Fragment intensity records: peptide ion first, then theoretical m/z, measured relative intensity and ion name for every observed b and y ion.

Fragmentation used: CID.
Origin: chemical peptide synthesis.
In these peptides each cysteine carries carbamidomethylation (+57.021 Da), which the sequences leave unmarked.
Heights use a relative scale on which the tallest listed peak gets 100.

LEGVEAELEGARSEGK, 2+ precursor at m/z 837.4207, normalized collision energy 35
243.134 3 <b2>
300.155 10 <b3>
399.224 4 <b4>
420.209 7 <y4>
528.266 4 <b5>
538.273 2 <y10^2>
573.791 3 <y11^2>
576.310 24 <y5>
599.304 9 <b6>
627.820 2 <b12^2>
638.312 17 <y12^2>
647.347 10 <y6>
671.336 2 <b13^2>
687.847 11 <y13^2>
704.369 77 <y7>
716.357 100 <y14^2>
728.346 11 <b7>
735.857 2 <b14^2>
764.368 6 <b15^2>
780.879 8 <y15^2>
841.430 2 <b8>
946.495 49 <y9>
970.473 8 <b9>
1027.494 2 <b10>
1075.538 35 <y10>
1098.531 3 <b11>
1146.575 49 <y11>
1254.632 16 <b12>
1275.618 51 <y12>
1341.664 4 <b13>
1431.707 10 <y14>
1470.707 44 <b14>
1527.729 7 <b15>

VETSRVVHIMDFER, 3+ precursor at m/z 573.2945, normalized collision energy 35
175.119 3 <y1>
229.118 8 <b2>
287.153 1 <b5^2>
304.162 1 <y2>
330.166 2 <b3>
336.687 2 <b6^2>
386.222 2 <b7^2>
405.694 6 <y6^2>
417.198 3 <b4>
451.230 29 <y3>
454.751 92 <b8^2>
474.224 24 <y7^2>
511.293 39 <b9^2>
523.758 3 <y8^2>
566.257 26 <y4>
634.327 24 <b11^2>
651.343 1 <y10^2>
672.367 8 <b6>
694.859 10 <y11^2>
697.297 80 <y5>
707.861 4 <b12^2>
745.383 100 <y12^2>
771.436 37 <b7>
772.382 21 <b13^2>
810.381 83 <y6>
908.495 19 <b8>
947.440 10 <y7>

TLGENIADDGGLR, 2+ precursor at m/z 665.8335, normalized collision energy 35
215.139 7 <b2>
272.160 2 <b3>
288.203 3 <y2>
345.224 4 <y3>
401.203 7 <b4>
402.246 15 <y4>
465.736 2 <y9^2>
515.246 6 <b5>
517.273 13 <y5>
558.768 20 <y11^2>
615.310 6 <y12^2>
628.330 25 <b6>
632.300 31 <y6>
699.367 5 <b7>
703.337 100 <y7>
814.394 8 <b8>
816.421 18 <y8>
929.421 9 <b9>
930.464 33 <y9>
1043.464 2 <b11>
1059.506 5 <y10>
1116.528 60 <y11>
1156.548 5 <b12>

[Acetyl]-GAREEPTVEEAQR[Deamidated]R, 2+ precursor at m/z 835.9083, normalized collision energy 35
327.178 8 <b3>
332.204 1 <y2>
392.185 1 <b7^2>
456.220 11 <b4>
460.263 1 <y3>
495.254 3 <y8^2>
506.241 3 <b9^2>
531.300 17 <y4>
543.781 3 <y9^2>
570.762 2 <b10^2>
585.263 100 <b5>
606.281 4 <b11^2>
608.302 1 <y10^2>
660.342 21 <y5>
670.310 3 <b12^2>
672.823 3 <y11^2>
682.315 2 <b6>
750.874 2 <y12^2>
783.363 29 <b7>
786.392 16 <y13^2>
789.385 17 <y6>
882.432 14 <b8>
888.453 4 <y7>
989.501 3 <y8>
1011.474 52 <b9>
1086.554 49 <y9>
1140.517 52 <b10>
1211.554 14 <b11>
1215.596 7 <y10>
1339.612 12 <b12>
1344.639 8 <y11>
1496.698 13 <b13>

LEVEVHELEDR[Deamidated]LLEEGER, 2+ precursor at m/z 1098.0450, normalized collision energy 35
361.183 23 <y3>
471.245 8 <b4>
490.226 31 <y4>
559.278 7 <y9^2>
619.268 12 <y5>
680.341 3 <y11^2>
707.372 11 <b6>
732.352 24 <y6>
813.392 8 <y13^2>
836.415 16 <b7>
845.436 100 <y7>
862.926 15 <y14^2>
927.447 8 <y15^2>
946.468 15 <b16^2>
949.499 49 <b8>
976.982 33 <y16^2>
1002.521 36 <y8>
1041.503 6 <y17^2>
1078.542 84 <b9>
1117.548 23 <y9>
1193.568 77 <b10>
1246.591 13 <y10>
1350.654 9 <b11>
1359.675 18 <y11>
1463.738 4 <b12>
1488.718 12 <y12>
1576.822 9 <b13>
1625.777 38 <y13>
1705.864 22 <b14>
1724.845 3 <y14>
1834.907 17 <b15>

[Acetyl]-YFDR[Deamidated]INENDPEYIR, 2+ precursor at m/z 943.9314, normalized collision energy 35
288.203 9 <y2>
353.150 7 <b2>
451.266 23 <y3>
468.177 15 <b3>
491.219 2 <b7^2>
580.309 3 <y4>
625.262 22 <b4>
631.804 2 <y10^2>
654.281 3 <b10^2>
677.362 88 <y5>
710.347 11 <y11^2>
738.346 46 <b5>
767.860 5 <y12^2>
792.389 50 <y6>
800.334 3 <b12^2>
841.394 31 <y13^2>
852.389 13 <b6>
856.876 5 <b13^2>
906.432 33 <y7>
981.431 33 <b7>
1035.474 29 <y8>
1095.474 11 <b8>
1149.517 100 <y9>
1210.501 43 <b9>
1262.601 19 <y10>
1307.554 2 <b10>
1419.686 6 <y11>
1436.596 7 <b11>
1534.713 2 <y12>
1599.660 14 <b12>
1712.744 33 <b13>

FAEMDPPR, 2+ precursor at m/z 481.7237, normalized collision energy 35
175.119 5 <y1>
219.113 21 <b2>
242.629 4 <y4^2>
272.172 3 <y2>
348.155 19 <b3>
369.224 100 <y3>
372.671 9 <y6^2>
408.189 3 <y7^2>
594.223 54 <b5>
615.292 26 <y5>
691.276 2 <b6>
744.334 39 <y6>
815.372 6 <y7>